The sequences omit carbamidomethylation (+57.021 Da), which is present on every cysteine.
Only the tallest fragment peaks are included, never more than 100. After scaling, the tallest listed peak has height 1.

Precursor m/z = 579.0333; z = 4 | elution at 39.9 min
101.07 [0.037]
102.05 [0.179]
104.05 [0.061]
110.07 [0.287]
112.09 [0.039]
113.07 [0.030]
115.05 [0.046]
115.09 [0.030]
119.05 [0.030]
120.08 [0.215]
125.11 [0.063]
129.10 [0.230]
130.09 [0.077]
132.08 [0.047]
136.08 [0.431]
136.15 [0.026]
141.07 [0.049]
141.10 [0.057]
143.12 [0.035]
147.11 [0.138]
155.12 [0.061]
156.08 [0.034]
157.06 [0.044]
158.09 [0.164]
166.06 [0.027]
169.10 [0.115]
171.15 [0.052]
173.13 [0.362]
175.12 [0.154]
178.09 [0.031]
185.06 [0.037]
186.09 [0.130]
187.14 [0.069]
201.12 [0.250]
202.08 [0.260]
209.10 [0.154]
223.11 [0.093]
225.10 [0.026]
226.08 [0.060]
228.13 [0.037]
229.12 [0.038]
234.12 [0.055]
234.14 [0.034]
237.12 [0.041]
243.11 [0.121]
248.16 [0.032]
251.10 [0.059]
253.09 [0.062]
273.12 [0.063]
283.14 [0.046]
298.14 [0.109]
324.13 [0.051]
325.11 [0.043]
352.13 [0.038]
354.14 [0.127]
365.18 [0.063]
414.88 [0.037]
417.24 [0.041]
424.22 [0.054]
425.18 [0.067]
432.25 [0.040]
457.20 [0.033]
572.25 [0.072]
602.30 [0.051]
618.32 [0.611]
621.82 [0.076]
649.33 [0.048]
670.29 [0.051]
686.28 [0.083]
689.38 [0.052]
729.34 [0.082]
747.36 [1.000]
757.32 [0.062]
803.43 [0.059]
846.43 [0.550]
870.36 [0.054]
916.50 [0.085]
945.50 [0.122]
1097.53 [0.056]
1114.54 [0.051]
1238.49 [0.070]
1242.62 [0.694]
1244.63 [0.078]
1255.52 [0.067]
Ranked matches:
1. LSNANFTDHAPAEVVEGEREK	90%
Elemental formula: C98H153N29O36; Neutral mass: 2312.104 Da
Peak identities: y1 +K at 147.11; y3 +RE at 432.25; y5 +GE at 618.32; y6 +E at 747.36; y7 +V at 846.43; y8 +V at 945.50; y11 +PAE at 1242.62; y11^2 at 621.82; y11^3 at 414.88; b2 +LS at 201.12; y1-H2O at 129.10; y1-NH3 at 130.09; y6-H2O^2 at 365.18; b3-NH3 at 298.14; a2 at 173.13; AP-CO internal at 141.10; NA-CO internal at 158.09; AP internal at 169.10; NA internal at 186.09; SN internal at 202.08; HA internal at 209.10; EV internal at 229.12; DH internal at 253.09; SNA internal at 273.12; DHA internal at 324.13; TDH internal at 354.14; TDHA internal at 425.18; imm. E at 102.05; imm. H at 110.07; imm. R-NH3 at 112.09; imm. F at 120.08

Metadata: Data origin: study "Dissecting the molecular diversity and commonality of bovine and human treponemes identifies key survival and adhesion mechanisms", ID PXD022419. The sample: material: cell pellet. The protein sample was treated with trypsin for digestion. Instrument | Q Exactive.